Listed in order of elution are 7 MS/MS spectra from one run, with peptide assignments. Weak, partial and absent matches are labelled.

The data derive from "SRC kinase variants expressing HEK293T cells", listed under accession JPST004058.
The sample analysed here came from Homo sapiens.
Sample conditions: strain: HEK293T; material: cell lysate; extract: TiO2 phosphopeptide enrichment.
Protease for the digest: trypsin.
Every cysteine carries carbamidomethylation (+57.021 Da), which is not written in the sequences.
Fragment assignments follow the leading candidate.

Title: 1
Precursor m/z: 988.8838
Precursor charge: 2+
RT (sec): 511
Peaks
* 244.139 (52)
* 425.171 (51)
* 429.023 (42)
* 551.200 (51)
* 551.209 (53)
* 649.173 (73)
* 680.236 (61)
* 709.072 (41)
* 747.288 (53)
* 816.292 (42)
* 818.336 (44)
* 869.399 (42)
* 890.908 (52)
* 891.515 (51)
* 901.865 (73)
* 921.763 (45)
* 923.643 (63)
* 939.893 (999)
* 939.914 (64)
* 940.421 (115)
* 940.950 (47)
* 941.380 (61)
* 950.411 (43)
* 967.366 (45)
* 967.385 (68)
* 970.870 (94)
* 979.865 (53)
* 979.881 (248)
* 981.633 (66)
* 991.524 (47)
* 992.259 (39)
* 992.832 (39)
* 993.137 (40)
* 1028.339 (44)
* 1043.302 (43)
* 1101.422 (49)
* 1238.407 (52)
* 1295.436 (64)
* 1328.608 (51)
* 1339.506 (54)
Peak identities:
- 1328.608: y13
- 244.139: b2 +SR
- 649.173: b5 +T[Phospho]GS[Phospho]
- 1238.407: b11
- 818.336: y16-H3PO4^2
- 551.200: b5-H3PO4
- 680.236: b6-H3PO4
- 939.893: parent-H3PO4^2
- 979.881: parent-H2O^2
Potential peptides:
1. SRT[Phospho]GS[Phospho]ESSQTGTSTTSSR: speculative, 25%
2. S[Phospho]RTGS[Phospho]ESSQTGTSTTSSR: speculative, 10%
The doubt is over which residue is modified.

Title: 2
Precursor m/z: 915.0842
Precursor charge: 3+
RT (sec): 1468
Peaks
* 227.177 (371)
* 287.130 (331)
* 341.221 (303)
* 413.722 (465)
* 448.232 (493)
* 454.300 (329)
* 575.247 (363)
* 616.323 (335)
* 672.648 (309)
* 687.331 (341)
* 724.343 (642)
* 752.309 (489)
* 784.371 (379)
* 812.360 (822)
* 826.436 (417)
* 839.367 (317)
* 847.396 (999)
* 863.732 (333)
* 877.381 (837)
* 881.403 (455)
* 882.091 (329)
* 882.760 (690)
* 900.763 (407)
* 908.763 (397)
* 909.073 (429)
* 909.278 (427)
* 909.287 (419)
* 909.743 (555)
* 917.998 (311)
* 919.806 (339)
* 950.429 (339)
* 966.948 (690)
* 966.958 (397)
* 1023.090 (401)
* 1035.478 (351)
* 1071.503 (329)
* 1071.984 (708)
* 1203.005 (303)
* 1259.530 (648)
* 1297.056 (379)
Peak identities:
- 826.436: y7
- 413.722: y7^2
- 966.948: y17^2
- 1035.478: y18^2 +H
- 1071.984: b20^2
- 287.130: y2-NH3
- 448.232: y8-H3PO4^2
- 1071.503: b21-H3PO4^2
- 909.073: parent-H2O^3
Potential peptides:
1. GVESSDVHPAPTVQQMSS[Phospho]PKPAEER: fair, 75%
2. GVESSDVHPAPTVQQMS[Phospho]SPKPAEER: speculative, 15%
The doubt is over which residue is modified.

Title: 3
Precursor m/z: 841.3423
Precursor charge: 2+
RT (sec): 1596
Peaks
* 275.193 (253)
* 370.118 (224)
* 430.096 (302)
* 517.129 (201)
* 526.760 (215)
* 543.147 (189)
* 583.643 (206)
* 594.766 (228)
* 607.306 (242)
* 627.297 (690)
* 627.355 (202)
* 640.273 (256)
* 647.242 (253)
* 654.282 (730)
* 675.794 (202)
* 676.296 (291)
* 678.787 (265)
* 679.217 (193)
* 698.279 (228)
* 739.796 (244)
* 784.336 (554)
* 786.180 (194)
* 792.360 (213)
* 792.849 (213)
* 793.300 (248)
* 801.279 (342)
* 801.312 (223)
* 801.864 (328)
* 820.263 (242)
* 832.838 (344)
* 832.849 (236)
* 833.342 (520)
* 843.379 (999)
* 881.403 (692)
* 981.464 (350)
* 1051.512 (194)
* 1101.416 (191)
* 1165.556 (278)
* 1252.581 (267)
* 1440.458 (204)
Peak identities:
- 654.282: y4
- 881.403: y6 +NL
- 1051.512: y8 +AV
- 1165.556: y10 +GG
- 1252.581: y11 +S
- 430.096: b3 +DAY[Phospho]
- 517.129: b4 +S
- 801.279: b8
- 739.796: y12-NH3^2
- 792.360: parent-H3PO4^2
- 832.838: parent-NH3^2
- 833.342: parent-NH3^2 isotope
Potential peptides:
1. DAY[Phospho]SGGAVNLY[Phospho]HVR: good, 90%
Monoisotopic mass: 1680.6699 Da
Matched intensity: 35%
Residues the ladder does not order: D1-Y3, A7-V8, N9-L10, Y11-R14

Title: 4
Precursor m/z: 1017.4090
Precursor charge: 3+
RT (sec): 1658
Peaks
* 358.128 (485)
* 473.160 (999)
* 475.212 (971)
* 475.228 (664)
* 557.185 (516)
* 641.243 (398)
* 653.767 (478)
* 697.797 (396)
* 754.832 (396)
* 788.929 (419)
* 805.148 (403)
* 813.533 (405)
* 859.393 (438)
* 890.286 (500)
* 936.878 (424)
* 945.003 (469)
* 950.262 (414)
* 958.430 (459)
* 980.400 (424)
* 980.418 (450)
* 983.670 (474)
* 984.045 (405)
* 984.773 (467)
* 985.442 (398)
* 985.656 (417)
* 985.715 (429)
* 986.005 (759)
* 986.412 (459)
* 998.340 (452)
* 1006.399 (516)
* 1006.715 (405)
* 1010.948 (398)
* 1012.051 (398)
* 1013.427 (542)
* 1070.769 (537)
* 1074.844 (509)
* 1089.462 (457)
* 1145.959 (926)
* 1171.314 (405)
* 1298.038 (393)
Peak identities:
- 475.212: y8^2
- 859.393: y16^2
- 1145.959: y20^2
- 473.160: b4
- 958.430: y18-NH3^2
- 1298.038: y23-H3PO4^2
- 557.185: b5-NH3
Potential peptides:
1. NDQDTWDY[Phospho]TNPNLSGQGDPGS[Phospho]NPNKR: tentative, 45%
2. NDQDTWDY[Phospho]TNPNLS[Phospho]GQGDPGSNPNKR: speculative, 10%
The doubt is over which residue is modified.

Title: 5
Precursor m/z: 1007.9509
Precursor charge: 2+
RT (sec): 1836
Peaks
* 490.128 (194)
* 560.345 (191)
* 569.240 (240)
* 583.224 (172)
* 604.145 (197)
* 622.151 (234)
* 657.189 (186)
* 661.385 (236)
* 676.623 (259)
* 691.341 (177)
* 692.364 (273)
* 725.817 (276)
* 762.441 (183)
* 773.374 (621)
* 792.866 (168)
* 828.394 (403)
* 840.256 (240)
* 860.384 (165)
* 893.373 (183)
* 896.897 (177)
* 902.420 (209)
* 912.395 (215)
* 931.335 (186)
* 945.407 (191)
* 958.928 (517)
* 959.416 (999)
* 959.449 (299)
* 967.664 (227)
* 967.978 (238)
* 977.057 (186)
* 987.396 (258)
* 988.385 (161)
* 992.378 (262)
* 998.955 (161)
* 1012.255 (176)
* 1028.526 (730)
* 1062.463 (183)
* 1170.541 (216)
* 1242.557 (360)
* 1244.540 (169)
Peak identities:
- 691.341: y6
- 828.394: y7 +H
- 1028.526: y9 +TV
- 987.396: b8
- 657.189: b5-H2O
- 860.384: b15-H2O^2
- 998.955: parent-H2O^2
Potential peptides:
1. TSQDY[Phospho]QALTVHDNLAMK: speculative, 35%
2. TS[Phospho]QDYQALTVHDNLAMK: speculative, 10%
3. T[Phospho]SQDYQALTVHDNLAMK: speculative, 10%
The doubt is over which residue is modified.

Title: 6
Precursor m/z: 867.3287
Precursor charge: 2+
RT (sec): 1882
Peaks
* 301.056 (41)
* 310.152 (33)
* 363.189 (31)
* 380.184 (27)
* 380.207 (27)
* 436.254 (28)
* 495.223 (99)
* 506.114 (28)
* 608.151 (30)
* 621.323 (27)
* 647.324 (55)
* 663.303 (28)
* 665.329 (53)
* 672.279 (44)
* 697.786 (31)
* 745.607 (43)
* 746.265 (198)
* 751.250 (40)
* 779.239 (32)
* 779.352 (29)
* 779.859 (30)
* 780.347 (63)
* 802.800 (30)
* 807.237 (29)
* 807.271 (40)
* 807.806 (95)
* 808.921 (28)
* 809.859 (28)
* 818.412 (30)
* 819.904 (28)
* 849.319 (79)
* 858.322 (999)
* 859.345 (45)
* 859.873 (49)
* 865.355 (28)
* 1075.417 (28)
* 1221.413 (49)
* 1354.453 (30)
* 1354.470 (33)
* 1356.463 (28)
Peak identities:
- 807.237: y5
- 1354.470: y10
- 746.265: y11^2 +H
- 802.800: y12^2 +I
- 495.223: b4
- 665.329: b6 +GL
- 780.347: b7 +D
- 1221.413: y9-H2O
- 647.324: b6-H2O
- 858.322: parent-H2O^2
Potential peptides:
1. EIHDGLDFY[Phospho]Y[Phospho]SSK: tentative, 40%
2. EIHDGLDFY[Phospho]YSS[Phospho]K: speculative, 20%
3. EIHDGLDFY[Phospho]YS[Phospho]SK: speculative, 15%
4. EIHDGLDFYY[Phospho]SS[Phospho]K: speculative, 10%
The doubt is over which residue is modified.

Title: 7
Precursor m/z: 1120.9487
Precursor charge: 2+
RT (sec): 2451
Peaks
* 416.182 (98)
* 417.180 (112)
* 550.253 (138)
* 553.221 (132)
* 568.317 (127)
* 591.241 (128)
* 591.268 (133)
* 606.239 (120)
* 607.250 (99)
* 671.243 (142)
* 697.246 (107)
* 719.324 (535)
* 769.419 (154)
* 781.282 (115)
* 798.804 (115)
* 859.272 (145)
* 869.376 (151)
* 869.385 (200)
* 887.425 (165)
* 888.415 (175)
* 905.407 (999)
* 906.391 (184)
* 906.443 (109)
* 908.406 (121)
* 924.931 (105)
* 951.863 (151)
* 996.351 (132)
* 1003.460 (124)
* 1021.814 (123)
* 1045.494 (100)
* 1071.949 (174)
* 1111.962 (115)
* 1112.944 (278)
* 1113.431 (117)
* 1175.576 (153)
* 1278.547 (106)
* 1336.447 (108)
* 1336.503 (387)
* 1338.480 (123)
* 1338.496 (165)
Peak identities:
- 553.221: y4
- 1336.503: y11
- 606.239: b7
- 719.324: b8 +I
- 905.407: b9 +W
- 416.182: b5-H2O
Potential peptides:
1. SSATSGDIWPGLS[Phospho]AYDNS[Phospho]PR: speculative, 35%
2. SSATSGDIWPGLSAY[Phospho]DNS[Phospho]PR: speculative, 20%
The doubt is over which residue is modified.